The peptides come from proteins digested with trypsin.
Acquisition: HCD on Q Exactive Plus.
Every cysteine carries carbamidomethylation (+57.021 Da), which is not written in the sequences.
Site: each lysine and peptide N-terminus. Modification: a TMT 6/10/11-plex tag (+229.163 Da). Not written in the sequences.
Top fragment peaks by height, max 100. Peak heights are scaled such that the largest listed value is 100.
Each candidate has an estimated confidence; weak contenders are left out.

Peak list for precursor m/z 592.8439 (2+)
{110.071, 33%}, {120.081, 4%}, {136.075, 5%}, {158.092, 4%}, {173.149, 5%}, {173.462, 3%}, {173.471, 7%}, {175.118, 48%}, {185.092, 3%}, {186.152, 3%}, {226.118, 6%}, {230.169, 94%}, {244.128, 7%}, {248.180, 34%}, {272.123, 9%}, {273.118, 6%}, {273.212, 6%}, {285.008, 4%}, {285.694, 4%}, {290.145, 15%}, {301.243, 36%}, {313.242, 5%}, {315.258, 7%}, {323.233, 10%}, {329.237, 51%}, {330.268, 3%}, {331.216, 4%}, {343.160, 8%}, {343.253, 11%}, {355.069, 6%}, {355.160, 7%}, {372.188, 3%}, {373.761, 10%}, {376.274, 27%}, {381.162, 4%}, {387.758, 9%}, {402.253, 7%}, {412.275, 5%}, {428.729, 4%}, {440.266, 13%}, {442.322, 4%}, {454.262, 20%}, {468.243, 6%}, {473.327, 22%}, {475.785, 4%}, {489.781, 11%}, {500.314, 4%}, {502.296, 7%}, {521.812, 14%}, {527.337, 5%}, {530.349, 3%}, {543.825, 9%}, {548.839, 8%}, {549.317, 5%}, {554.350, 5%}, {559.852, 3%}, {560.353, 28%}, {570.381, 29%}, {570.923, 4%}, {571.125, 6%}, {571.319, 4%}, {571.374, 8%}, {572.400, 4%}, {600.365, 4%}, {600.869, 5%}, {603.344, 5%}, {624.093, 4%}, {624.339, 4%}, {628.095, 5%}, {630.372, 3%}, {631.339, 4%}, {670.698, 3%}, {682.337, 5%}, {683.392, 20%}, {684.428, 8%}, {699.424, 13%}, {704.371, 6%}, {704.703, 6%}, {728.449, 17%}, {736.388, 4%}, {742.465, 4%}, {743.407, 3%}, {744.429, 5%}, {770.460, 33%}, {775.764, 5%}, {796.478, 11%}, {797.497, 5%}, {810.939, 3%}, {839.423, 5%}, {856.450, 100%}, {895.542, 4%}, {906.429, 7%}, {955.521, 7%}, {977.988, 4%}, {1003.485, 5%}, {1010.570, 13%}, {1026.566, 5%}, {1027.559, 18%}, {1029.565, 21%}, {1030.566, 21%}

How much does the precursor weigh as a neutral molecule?
The neutral mass is 1183.673 Da, from (m/z − 1.00728) × 2.

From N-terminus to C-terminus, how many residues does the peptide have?
It has 8 residues.

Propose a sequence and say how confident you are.
- VPQEIVDR [confident]

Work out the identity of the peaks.
y1 175.118
y2 290.145
y4 502.296
y5 631.339
y7 856.450
y7(2+) 428.729
b1 329.237
b3 554.350
b4 683.392
b5 796.478
b6 895.542
b7 1010.570
y1-NH3 158.092
y2-NH3 273.118
y3-NH3 372.188
y7-NH3 839.423
a1 301.243
int. PQE 355.160
int. PQEI 468.243
int. PQEIVD 682.337
intact tag 230.169

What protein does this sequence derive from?
Protein farnesyltransferase/geranylgeranyltransferase type-1 subunit alpha (CTHT_0065490, G0SG91, Chaetomium thermophilum), residues 213 to 220.

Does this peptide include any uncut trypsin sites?
There are none.